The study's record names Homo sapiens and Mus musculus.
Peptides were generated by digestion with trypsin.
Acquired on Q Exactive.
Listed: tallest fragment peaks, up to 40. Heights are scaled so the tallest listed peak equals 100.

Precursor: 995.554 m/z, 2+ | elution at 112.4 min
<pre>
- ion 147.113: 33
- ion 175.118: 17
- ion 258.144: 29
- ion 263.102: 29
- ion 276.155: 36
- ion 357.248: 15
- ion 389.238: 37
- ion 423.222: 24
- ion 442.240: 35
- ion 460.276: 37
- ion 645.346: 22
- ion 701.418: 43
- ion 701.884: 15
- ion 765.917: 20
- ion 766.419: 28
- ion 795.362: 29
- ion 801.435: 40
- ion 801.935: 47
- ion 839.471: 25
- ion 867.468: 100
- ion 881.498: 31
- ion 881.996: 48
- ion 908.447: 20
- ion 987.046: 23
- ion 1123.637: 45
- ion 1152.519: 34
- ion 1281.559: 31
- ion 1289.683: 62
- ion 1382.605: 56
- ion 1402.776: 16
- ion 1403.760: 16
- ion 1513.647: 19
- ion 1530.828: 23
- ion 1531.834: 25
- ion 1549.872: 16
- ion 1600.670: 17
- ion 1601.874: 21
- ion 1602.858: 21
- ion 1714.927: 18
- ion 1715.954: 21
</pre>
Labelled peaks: 147.11 y1 +K, 276.16 y2 +E, 389.24 y3 +L, 460.28 y4 +A, 701.42 y6 +LQ, 1123.64 y10, 881.50 y17 2+, 442.24 b4, 867.47 b9, 1289.68 b13, 645.35 b13 2+, 1402.78 b14 +L, 701.88 b14 2+, 1530.83 b15 +Q, 765.92 b15 2+, 1601.87 b16 +A, 801.44 b16 2+, 1531.83 y15-NH3, 766.42 y15-NH3 2+, 258.14 a3, 839.47 a9, 987.05 prec-NH3 2+, 423.22 int. PPLD, 801.94 b16 2+ isotope, 882.00 y17 2+ isotope
Top hit: VEGRPGASLPPLDLQALEK
ID confidence: 0.99
Other candidates: none found
PTMs: none | Chemical formula: C88H148N24O28 | Calculated monoisotopic mass: 1989.0895 Da | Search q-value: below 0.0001 | From protein: Pyruvate carboxylase, mitochondrial (PC, P11498) | Protein positions: 974-992 | Taxon: Homo sapiens | Observed mass: 1989.093 Da | Residues the ladder does not order: V1-E2, G3-R4, P5-L9, P10-D13